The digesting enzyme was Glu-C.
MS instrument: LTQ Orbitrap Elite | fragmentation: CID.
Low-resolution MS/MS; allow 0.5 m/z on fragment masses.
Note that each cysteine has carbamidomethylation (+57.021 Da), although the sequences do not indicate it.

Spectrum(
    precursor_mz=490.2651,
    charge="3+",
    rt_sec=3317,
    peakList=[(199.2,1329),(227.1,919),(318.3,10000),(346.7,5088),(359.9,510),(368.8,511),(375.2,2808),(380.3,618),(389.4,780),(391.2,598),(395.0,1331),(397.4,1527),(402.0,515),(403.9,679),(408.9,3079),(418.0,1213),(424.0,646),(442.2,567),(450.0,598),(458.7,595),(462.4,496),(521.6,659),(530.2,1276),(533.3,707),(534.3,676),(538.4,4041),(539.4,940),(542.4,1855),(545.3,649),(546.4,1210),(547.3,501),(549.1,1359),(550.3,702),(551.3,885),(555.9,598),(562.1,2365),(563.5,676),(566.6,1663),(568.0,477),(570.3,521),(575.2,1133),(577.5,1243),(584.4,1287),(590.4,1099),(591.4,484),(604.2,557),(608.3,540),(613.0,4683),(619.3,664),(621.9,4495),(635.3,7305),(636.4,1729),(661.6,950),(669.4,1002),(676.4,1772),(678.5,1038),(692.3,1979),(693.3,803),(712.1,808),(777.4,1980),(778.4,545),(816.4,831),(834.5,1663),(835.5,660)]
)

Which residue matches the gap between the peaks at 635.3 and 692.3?
The separation is 57.0, consistent with glycine (G) at residue mass 57.0.

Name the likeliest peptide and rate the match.
LLKSYATGPYARE
Confidence in the match: 99%
Next best: none found

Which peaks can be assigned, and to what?
375.2  y3
538.4  y4
635.3  y5
318.3  y5^2
692.3  y6
346.7  y6^2
397.4  y7^2
621.9  y11^2
678.5  y12^2
227.1  b2
442.2  b4
676.4  b6
777.4  b7
389.4  b7^2
834.5  b8
418.0  b8^2
661.6  b12^2
613.0  y11-18^2
669.4  y12-18^2
816.4  b8-18
408.9  b8-18^2
199.2  a2
539.4  y4 M+1
636.4  y5 M+1
693.3  y6 M+1
778.4  b7 M+1
835.5  b8 M+1